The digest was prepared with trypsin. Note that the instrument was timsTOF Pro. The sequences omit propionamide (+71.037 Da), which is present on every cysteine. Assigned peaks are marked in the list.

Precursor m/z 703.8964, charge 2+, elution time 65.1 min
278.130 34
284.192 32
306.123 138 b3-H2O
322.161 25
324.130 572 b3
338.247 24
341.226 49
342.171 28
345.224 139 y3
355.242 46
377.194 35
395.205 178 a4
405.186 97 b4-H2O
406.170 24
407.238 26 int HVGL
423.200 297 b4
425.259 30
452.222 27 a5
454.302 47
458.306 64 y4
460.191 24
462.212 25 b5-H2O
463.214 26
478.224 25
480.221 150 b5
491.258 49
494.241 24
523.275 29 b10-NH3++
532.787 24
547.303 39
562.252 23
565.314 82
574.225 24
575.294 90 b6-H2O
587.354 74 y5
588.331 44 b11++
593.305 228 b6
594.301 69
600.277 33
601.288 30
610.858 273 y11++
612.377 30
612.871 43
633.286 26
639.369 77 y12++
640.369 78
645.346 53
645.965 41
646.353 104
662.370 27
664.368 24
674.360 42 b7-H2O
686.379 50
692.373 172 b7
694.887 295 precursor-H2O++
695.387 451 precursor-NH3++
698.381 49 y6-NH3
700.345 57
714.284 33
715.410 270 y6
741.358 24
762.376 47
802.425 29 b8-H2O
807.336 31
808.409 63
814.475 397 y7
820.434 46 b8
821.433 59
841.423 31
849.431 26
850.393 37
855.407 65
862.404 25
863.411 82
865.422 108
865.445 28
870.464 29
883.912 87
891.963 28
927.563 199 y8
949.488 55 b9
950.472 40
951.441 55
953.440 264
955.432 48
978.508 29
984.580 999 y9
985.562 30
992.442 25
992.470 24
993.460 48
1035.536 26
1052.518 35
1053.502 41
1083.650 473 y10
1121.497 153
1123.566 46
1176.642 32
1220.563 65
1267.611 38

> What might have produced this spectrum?
EGHVGLVQELLGR (0.99)

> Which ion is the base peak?
m/z 984.580 is identified as y9, representing the last 9 residues (GLVQELLGR), charge 1+.